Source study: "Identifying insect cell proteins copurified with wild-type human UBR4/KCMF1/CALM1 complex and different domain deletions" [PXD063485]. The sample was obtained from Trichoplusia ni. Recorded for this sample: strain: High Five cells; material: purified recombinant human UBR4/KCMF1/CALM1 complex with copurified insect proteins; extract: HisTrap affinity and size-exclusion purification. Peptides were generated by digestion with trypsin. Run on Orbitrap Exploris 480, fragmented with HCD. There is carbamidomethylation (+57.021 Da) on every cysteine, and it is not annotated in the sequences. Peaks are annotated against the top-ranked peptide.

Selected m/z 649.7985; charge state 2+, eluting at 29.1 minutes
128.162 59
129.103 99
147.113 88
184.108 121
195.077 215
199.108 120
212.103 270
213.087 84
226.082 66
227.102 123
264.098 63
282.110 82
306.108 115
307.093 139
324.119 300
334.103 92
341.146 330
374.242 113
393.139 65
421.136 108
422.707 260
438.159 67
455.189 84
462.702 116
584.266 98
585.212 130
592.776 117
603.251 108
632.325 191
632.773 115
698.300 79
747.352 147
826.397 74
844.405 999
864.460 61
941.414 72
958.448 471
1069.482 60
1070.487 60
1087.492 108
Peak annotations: 147.113 y1 +K, 374.242 y3 +NL, 632.325 y5 +EE, 747.352 y6 +D, 844.405 y7 +P, 422.707 y7^2, 958.448 y8 +N, 1087.492 y9 +E, 592.776 y10^2 +P, 212.103 b2 +NP, 341.146 b3 +E, 455.189 b4 +N, 129.103 y1-H2O, 826.397 y7-H2O, 941.414 y8-NH3, 1069.482 y9-H2O, 584.266 y10-NH3^2, 195.077 b2-NH3, 324.119 b3-NH3, 438.159 b4-NH3, 184.108 a2, 199.108 int(PE-CO), 213.087 int(PD), 227.102 int(PE), 585.212 int(PDEEN), 698.300 int(PDEENL), 1070.487 y9-H2O+i
Top hit: NPENPDEENLK (99%)
Monoisotopic mass: 1297.5786 Da
Precursor mass error: +2.9 ppm
Explained intensity: 80%
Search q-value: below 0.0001
Protein's organism: Trichoplusia ni